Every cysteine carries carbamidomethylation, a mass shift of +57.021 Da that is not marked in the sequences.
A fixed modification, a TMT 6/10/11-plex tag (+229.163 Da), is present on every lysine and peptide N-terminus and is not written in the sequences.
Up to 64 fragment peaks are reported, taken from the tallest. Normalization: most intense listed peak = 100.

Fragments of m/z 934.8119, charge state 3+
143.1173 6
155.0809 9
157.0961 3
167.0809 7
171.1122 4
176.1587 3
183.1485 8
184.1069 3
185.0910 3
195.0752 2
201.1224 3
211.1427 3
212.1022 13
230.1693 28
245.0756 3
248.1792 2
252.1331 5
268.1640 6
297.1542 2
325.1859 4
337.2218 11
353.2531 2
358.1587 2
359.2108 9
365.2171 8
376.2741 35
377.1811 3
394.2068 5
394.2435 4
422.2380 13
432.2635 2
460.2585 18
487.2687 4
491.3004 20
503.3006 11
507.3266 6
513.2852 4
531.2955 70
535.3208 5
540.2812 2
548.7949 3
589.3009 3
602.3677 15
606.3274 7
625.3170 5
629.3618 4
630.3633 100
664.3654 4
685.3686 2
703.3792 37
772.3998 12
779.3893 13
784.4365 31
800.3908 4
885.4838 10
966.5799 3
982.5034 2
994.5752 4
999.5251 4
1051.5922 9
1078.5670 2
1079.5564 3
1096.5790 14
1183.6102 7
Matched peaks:
- 376.2741: y(1) +K
- 491.3004: y(2) +D
- 606.3274: y(3) +D
- 703.3792: y(4) +P
- 359.2108: b(1) +E
- 460.2585: b(2) +T
- 531.2955: b(3) +A
- 630.3633: b(4) +V
- 784.4365: b(6) +PG
- 994.5752: b(8) +PL
- 1051.5922: b(9) +G
- 589.3009: y(3)-NH3
- 685.3686: y(4)-H2O
- 772.3998: y(5)-H3PO4
- 885.4838: y(6)-H3PO4
- 999.5251: y(7)-H3PO4
- 1096.5790: y(8)-H3PO4
- 548.7949: y(8)-H3PO4++
- 1183.6102: y(9)-H3PO4
- 513.2852: b(3)-H2O
- 432.2635: a(2)
- 503.3006: a(3)
- 602.3677: a(4)
- 966.5799: a(8)
- 143.1173: AV-CO internal
- 155.0809: PG internal
- 157.0961: SP-CO internal
- 167.0809: SP-H2O internal
- 171.1122: AV internal
- 183.1485: PL-CO internal
- 184.1069: PN-CO internal
- 185.0910: SP internal
- 201.1224: IS internal
- 211.1427: PL internal
- 212.1022: PN internal
- 245.0756: ED internal
- 252.1331: PGP internal
- 268.1640: AVP internal
- 325.1859: PNL internal
- 358.1587: IED internal
- 365.2171: PGPL internal
- 422.2380: PGPLG internal
- 535.3208: PGPLGI internal
- 625.3170: PLGIED internal
- 230.1693: intact tag
Candidates, best first:
1) ETAVPGPLGIEDISPNLS(ph)PDDK [confident, 99%]
Mods: phosphorylation on S18
Elemental formula: C114[13C]8H199N26[15N]2O44P
Theoretical neutral mass: 2801.4142 Da
Protein: TP53-binding protein 1 (TP53BP1, Q12888)
Species: Homo sapiens
Observed mass: 2801.414 Da

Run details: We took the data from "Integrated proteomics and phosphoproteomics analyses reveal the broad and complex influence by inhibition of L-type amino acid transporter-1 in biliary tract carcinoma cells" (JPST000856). Sample source (organism): Homo sapiens. Sample details: strain: KKU-100; material: biliary tract cancer cells; extract: IMAC phosphopeptide enrichment. Digest: trypsin. MS/MS acquired on Q Exactive.